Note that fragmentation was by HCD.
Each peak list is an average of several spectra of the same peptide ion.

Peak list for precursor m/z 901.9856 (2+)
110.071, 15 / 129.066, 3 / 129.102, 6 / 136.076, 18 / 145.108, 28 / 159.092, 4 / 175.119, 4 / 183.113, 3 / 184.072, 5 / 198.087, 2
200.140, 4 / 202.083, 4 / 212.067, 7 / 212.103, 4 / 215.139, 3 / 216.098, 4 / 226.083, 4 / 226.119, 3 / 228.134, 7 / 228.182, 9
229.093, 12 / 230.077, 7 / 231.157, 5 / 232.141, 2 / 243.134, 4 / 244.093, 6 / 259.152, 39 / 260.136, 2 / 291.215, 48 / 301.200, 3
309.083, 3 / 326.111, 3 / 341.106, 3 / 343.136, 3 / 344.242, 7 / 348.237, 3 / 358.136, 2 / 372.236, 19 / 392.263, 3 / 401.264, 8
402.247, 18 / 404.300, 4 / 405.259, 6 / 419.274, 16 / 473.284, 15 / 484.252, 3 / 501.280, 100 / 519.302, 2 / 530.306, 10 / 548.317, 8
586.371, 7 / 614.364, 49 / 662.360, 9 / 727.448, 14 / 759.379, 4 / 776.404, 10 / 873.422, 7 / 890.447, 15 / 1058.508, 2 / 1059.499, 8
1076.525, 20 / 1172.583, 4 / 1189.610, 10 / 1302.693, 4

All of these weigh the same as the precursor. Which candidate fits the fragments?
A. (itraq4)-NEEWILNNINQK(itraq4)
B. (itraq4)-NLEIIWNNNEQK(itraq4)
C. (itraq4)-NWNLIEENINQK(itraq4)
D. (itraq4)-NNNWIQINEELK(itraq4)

Selected: B, (itraq4)-NLEIIWNNNEQK(itraq4). A count of matched b and y ions gives 3 for A, 14 for B, 3 for C and 5 for D.

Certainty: very high, 99%
Peak annotations:
* 501.280 = b3
* 614.364 = b4
* 291.215 = y1
* 259.152 = b1
* 145.108 = intact tag
* 1076.525 = y7
* 372.236 = b2
* 402.247 = y2-NH3
* 419.274 = y2
* 890.447 = y6
* 473.284 = a3
* 727.448 = b5
* 229.093 = int(NN)
* 1189.610 = y8
* 776.404 = y5
* 530.306 = y3-H2O
* 662.360 = y4
* 401.264 = y2-H2O
* 548.317 = y3
* 1059.499 = y7-NH3
* 873.422 = y6-NH3
* 344.242 = a2
* 586.371 = a4
* 244.093 = int(NE)
* 231.157 = a1
* 216.098 = int(NE-CO)
* 1172.583 = y8-NH3
* 159.092 = immonium W
* 1302.693 = y9
* 759.379 = y5-NH3
* 226.083 = int(NE-H2O)
* 243.134 = int(LE)
* 484.252 = b3-NH3
* 215.139 = int(LE-CO)
* 343.136 = int(NNN)
* 358.136 = int(NNE)
* 1058.508 = y7-H2O